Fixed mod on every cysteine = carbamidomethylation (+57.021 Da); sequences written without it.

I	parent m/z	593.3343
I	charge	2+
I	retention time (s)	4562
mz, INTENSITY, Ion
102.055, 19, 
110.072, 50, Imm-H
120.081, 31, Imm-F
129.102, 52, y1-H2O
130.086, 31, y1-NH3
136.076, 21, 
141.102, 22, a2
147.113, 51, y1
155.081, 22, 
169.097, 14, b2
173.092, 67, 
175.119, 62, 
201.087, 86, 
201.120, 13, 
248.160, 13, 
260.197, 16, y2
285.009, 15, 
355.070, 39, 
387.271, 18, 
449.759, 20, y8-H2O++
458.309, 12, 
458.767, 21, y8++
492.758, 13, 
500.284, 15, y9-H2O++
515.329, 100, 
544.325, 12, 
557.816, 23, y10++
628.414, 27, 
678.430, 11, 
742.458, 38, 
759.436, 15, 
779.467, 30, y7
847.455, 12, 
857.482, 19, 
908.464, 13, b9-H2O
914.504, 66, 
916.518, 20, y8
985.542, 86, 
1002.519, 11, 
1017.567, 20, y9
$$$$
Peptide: APTHTFLSALK
Probability correct: 99%
Modified residues: none | Explained intensity: 35% | Bond coverage: 6 of 10 | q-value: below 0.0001 | Neutral mass: 1184.654 Da | Order not shown by the fragments: T5-A9
Probable co-eluting peptide: AEAGDNLGALVR/2 at m/z 593.31, with y1 175.12, b2 201.09, y3 387.27, y4 458.31, y5 515.33, y6 628.41, y7 742.46, y8 857.48, y9 914.50, y10 985.54

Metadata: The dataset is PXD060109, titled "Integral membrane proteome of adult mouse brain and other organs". organism=Mus musculus. Digestion was done with trypsin.